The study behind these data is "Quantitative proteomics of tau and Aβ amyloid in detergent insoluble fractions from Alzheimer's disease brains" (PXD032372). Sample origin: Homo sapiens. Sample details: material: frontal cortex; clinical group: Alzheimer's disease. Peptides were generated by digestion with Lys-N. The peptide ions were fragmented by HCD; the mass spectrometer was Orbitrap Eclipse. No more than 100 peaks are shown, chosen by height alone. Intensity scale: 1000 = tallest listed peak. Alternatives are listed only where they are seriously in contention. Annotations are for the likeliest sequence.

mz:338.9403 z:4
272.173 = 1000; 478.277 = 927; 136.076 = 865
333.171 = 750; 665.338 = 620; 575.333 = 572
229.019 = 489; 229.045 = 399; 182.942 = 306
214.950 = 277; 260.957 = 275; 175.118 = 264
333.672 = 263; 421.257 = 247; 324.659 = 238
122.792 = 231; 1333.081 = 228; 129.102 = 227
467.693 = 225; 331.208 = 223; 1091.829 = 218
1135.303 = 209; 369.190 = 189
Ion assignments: 478.277 y_4 | 333.171 b_7(2+) | 665.338 b_7 | 575.333 y_5 | 333.672 b_7(2+) 13C | 421.257 y_3 | 324.659 b_7-NH3(2+)
Suggested sequence: KGHAVGDIPGVRF - strong, 90%
Modified residues: none; Chemical formula: C61H97N19O16; Error: -2.9 ppm; Intensity explained: 39%; Order not fixed by the main ion series: K1-D7, V11-F13